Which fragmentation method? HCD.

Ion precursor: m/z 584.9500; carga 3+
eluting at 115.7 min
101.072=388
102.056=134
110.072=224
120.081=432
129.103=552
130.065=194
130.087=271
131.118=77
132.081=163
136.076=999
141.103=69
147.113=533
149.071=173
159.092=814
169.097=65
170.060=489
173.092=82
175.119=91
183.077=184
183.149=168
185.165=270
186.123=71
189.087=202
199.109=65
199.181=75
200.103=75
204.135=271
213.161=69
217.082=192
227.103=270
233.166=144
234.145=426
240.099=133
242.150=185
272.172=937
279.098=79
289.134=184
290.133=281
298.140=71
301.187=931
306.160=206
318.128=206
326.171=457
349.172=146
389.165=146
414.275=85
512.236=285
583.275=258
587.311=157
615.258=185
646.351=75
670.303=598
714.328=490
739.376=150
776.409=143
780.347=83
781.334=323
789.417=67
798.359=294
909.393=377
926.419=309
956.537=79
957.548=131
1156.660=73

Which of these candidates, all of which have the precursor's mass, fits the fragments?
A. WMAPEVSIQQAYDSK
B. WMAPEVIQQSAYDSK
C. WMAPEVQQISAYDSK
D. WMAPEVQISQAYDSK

WMAPEVIQQSAYDSK, candidate B. Number of matched b and y ions: 9 for A, 12 for B, 10 for C and 10 for D.

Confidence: 99%
Fragment assignments:
y1 147.11
y2 234.15
y3 349.17
y4 512.24
y5 583.28
y6 670.30
y7 798.36
y8 926.42
b2 318.13
b3 389.17
b5 615.26
b6 714.33
y1-H2O 129.10
y1-NH3 130.09
y7-H2O 780.35
y7-NH3 781.33
y8-NH3 909.39
a2 290.13
internal AP-CO 141.10
internal AP 169.10
internal VI-CO 185.17
internal PE-CO 199.11
internal VI 213.16
internal PE 227.10
internal IQ 242.15
internal YD 279.10
internal APE 298.14
internal PEV 326.17
imm. Q 101.07
imm. E 102.06
imm. Y 136.08
imm. W 159.09